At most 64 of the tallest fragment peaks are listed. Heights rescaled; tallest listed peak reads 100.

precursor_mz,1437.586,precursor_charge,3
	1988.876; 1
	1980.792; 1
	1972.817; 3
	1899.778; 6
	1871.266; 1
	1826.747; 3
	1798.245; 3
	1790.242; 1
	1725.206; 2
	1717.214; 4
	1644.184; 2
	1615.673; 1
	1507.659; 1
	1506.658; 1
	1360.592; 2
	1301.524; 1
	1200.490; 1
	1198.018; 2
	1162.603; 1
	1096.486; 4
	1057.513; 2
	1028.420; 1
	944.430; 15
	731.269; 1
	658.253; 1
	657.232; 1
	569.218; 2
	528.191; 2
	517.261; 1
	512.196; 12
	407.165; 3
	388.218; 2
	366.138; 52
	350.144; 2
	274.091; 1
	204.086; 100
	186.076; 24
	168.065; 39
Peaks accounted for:
m/z 388.218: y4+
m/z 517.261: y5+ +E
m/z 944.430: y9+
m/z 1057.513: y10+ +L
m/z 1028.420: b9-NH3+
m/z 168.065: HexNAc-2H2O oxonium
m/z 186.076: HexNAc-H2O oxonium
m/z 204.086: HexNAc oxonium
m/z 366.138: HexHexNAc oxonium
m/z 512.196: HexHexNAcFuc oxonium
m/z 528.191: Hex2HexNAc oxonium
m/z 1096.486: Y1++
m/z 1198.018: Y2++
m/z 1988.876: Y0+
Sequence: WNNTGC(+57.02)QALPSQDEGPSK, glycosylated (about 2321 Da of glycan, composition uncertain), taking the precursor as the M+1 isotope peak
Reliability: good
Observed mass: 4309.736 Da

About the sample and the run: Enzyme: trypsin. Fragmentation = HCD.